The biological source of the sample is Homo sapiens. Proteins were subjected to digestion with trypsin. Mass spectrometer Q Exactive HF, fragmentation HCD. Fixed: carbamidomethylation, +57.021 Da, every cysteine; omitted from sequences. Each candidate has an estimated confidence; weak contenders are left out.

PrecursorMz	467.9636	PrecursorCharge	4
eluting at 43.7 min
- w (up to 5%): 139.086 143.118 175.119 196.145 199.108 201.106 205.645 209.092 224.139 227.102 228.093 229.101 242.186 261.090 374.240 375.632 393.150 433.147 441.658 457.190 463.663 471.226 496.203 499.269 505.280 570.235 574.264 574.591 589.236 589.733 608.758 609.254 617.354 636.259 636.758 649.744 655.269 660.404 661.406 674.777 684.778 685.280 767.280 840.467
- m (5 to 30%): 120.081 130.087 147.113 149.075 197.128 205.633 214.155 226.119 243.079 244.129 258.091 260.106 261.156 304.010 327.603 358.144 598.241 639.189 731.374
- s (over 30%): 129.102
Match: MQLKPMEINPEMLNK, carrying an iron(III) ion in place of three protons (+52.911 Da) at an undetermined site
ID confidence: fairly confident
Close rivals: nothing close
Protein: Ubiquitin carboxyl-terminal hydrolase isozyme L1 (UCHL1, P09936)
Position in protein: 1-15
Organism: Homo sapiens
Observed mass: 1867.825 Da
Labelled peaks: y1 147.11, y2 261.16, y3 374.24, y4 505.28, y6 731.37, y11^2+ 684.78, b2 260.11, y1-H2O 129.10, y1-NH3 130.09, y2-NH3 244.13, b2-NH3 243.08, b10-H2O^2+ 609.25